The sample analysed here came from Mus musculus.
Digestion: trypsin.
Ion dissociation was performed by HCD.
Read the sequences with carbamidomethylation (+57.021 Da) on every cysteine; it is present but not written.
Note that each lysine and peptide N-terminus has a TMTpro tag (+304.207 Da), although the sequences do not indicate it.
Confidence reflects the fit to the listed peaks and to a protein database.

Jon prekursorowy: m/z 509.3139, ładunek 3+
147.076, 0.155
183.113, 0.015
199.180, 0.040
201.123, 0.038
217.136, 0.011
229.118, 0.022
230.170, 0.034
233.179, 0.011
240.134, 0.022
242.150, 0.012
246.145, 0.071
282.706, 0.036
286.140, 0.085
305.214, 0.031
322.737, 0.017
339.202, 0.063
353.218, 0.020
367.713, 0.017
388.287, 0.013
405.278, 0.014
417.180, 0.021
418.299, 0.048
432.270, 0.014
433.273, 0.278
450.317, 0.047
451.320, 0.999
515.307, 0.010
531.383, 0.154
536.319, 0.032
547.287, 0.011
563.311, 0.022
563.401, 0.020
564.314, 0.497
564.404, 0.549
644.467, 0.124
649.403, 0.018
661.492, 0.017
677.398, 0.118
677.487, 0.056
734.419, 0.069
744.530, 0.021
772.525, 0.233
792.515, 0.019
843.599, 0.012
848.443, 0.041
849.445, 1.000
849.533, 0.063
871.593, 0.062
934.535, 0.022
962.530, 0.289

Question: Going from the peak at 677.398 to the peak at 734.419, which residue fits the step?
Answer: The distance between the peaks is 57.021, which fits the residue mass of glycine (G), 57.021.

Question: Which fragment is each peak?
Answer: 451.320: y1, 564.404: y2, 282.706: y2++, 677.487: y3, 792.515: y4, 849.533: y5, 433.273: b1, 564.314: b2, 677.398: b3, 734.419: b4, 849.445: b5, 962.530: b6, 547.287: b2-NH3, 405.278: a1, 536.319: a2, 649.403: a3, 934.535: a6, 201.123: internal-DL-CO, 229.118: internal-DL, 286.140: internal-LGD, 417.180: internal-MLGD, 305.214: intact tag

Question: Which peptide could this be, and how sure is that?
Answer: QMLGDLIK, very strong, 99%